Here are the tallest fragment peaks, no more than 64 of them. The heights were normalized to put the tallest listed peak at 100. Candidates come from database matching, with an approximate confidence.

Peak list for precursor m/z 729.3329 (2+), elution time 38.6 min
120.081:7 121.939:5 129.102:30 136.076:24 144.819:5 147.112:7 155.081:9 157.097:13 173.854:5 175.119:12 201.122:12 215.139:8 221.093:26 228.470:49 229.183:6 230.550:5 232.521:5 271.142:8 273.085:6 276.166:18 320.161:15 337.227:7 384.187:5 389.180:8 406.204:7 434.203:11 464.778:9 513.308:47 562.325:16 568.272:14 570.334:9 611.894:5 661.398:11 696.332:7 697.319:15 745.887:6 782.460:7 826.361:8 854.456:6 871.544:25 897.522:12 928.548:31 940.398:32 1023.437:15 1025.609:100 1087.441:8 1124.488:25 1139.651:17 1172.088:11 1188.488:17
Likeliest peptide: GVITM(ox)NEEYETR - 0.99
Mods: oxidation on M5
Error: +0.6 ppm
Backbone bonds with an ion: 9 of 11
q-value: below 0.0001
Protein match: Phosphatidylglycerophosphatase and protein-tyrosine phosphatase 1 (PTPMT1, Q8WUK0)
Precursor neutral mass: 1456.651 Da
Fragment ions: 129.102 = a2; 136.076 = imm. Y; 157.097 = b2; 175.119 = y1; 276.166 = y2; 568.272 = y4; 697.319 = y5; 826.361 = y6; 940.398 = y7; 1023.437 = y8-CH4SO; 1087.441 = y8; 1124.488 = y9-CH4SO; 1188.488 = y9
Looks chimeric with: YGVNPGPIVGTTRK, charge 2, m/z 729.91; its peaks: 147.112 = y1; 221.093 = b2; 320.161 = b3; 434.203 = b4; 661.398 = y6; 871.544 = y8; 1025.609 = y10; 1139.651 = y11

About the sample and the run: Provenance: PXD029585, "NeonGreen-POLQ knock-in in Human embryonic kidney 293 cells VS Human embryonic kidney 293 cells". Sample species: Homo sapiens. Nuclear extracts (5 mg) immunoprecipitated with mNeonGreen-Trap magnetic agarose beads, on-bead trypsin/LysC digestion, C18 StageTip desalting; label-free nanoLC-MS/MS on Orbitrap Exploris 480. Experimental condition: strain: HEK-293T; material: nuclear extract; extract: mNeonGreen-Trap immunoprecipitation. Protease used: trypsin. The mass spectrometer used was Orbitrap Exploris 480, with HCD as the fragmentation method.